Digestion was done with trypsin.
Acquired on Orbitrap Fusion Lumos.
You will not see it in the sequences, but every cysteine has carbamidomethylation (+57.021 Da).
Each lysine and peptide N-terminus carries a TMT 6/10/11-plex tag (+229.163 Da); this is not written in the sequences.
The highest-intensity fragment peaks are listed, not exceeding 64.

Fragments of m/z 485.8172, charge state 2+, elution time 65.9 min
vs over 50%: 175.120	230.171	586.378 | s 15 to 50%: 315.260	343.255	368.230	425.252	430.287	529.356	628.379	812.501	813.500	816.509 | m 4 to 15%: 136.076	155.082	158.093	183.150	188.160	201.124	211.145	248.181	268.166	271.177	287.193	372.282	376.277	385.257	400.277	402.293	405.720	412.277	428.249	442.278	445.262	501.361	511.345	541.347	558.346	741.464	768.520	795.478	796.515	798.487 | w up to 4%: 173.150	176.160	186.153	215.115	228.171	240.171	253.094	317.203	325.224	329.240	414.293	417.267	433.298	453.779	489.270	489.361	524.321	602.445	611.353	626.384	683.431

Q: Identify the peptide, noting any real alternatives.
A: LSVGPLR (95%)

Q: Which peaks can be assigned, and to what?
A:
* 155.082 = internal GP
* 158.093 = y1-NH3
* 175.120 = y1
* 183.150 = internal PL-CO
* 211.145 = internal PL
* 230.171 = intact tag
* 268.166 = internal GPL
* 271.177 = y5²⁺
* 315.260 = a1
* 343.255 = b1
* 368.230 = y3-NH3
* 385.257 = y3
* 402.293 = a2
* 412.277 = b2-H2O
* 425.252 = y4-NH3
* 430.287 = b2
* 442.278 = y4
* 501.361 = a3
* 511.345 = b3-H2O
* 524.321 = y5-NH3
* 529.356 = b3
* 541.347 = y5
* 586.378 = b4
* 611.353 = y6-NH3
* 628.379 = y6
* 683.431 = b5
* 768.520 = a6
* 796.515 = b6

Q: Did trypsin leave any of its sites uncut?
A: Zero missed sites.